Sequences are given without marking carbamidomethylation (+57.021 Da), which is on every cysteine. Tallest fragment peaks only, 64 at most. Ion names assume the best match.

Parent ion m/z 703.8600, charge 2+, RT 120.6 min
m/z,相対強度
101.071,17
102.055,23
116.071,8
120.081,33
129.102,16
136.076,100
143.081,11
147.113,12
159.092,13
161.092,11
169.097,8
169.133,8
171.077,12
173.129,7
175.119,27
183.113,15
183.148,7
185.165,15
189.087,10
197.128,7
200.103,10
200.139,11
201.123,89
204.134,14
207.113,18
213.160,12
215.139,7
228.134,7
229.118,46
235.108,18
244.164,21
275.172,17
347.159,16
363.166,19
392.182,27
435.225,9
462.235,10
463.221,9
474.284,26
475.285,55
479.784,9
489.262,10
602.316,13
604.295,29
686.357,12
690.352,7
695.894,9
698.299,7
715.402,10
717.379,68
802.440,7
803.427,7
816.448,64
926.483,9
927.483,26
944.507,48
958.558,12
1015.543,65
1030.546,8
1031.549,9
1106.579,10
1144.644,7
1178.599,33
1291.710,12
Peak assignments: 147.11 y1 | 204.13 y2 | 275.17 y3 | 489.26 y5 | 604.30 y6 | 717.38 y7 | 816.45 y8 | 944.51 y9 | 1015.54 y10 | 1178.60 y11 | 229.12 b2 | 392.18 b3 | 463.22 b4 | 690.35 b6 | 803.43 b7 | 129.10 y1-H2O | 927.48 y9-NH3 | 201.12 a2 | 435.23 a4 | 185.17 int VI-CO | 200.10 int AQ | 200.14 int QV-CO | 207.11 int YA-CO | 213.16 int VI | 228.13 int QV | 235.11 int YA | 363.17 int YAQ | 462.24 int YAQV | 101.07 Imm-Q | 136.08 Imm-Y
Candidate: N[+0.9840]IYAQVIDDVAGK, secure
PTMs: deamidation on N1; Chemical formula: C62H99N15O22; Calculated monoisotopic mass: 1405.7089 Da; Error: -2.5 ppm; Share of listed intensity explained: 64%; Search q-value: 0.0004

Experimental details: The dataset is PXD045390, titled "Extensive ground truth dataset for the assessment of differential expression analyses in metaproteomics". Proteins were cut into peptides with trypsin. MS instrument: Orbitrap Exploris 480 | fragmentation: HCD.